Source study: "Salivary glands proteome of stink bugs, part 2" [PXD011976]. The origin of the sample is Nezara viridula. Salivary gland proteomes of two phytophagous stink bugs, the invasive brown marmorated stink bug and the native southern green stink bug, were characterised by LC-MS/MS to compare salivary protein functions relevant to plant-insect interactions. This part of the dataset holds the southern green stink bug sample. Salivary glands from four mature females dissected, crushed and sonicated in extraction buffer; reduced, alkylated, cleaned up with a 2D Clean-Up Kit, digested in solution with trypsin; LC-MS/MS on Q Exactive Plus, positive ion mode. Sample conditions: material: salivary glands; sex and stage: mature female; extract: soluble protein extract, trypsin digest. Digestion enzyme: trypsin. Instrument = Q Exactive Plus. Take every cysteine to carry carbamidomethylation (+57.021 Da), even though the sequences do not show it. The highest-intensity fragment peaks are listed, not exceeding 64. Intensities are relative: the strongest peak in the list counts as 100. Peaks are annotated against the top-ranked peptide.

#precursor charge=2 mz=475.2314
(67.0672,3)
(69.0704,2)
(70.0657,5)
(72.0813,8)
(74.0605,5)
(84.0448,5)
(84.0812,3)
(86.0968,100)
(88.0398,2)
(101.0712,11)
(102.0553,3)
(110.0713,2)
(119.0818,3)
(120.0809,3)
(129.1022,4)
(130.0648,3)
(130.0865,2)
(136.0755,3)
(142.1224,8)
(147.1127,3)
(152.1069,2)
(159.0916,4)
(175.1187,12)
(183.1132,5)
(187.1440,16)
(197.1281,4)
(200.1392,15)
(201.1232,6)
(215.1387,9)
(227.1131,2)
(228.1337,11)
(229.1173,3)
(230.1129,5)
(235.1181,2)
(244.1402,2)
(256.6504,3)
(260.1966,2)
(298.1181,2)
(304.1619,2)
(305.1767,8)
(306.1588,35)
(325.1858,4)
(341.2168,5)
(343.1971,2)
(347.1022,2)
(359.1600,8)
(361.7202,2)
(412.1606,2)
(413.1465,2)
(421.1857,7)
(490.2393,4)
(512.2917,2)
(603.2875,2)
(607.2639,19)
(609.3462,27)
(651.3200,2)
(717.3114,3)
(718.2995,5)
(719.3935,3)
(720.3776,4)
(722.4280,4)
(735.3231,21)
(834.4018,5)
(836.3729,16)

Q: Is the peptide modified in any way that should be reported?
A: No, none to report.

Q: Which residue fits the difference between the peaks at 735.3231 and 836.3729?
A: Between the peaks lies a gap of 101.0498, matching threonine (T), for which the residue mass is 101.0477.

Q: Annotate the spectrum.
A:
y1: 175.1187
y2: 306.1588
y3: 421.1857
y4: 607.2639
y5: 735.3231
y6: 836.3729
b2: 215.1387
b3: 343.1971
y5-H2O: 717.3114
y5-NH3: 718.2995
y5-H2O++: 359.1600
b2-H2O: 197.1281
b3-H2O: 325.1858
a2: 187.1440
internal-TQ: 230.1129
immonium T: 74.0605
immonium Q-NH3: 84.0448
immonium L/I: 86.0968
immonium D: 88.0398
immonium Q: 101.0712
immonium W: 159.0916

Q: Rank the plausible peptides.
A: ITQWDMR (very high)

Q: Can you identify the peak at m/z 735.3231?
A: The ion y5 accounts for m/z 735.3231: the last 5 residues (QWDMR), charge 1+.

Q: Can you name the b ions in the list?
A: b2 and b3.

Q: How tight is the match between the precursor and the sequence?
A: By calculation the m/z is 475.2316, which means an error of -0.5 ppm.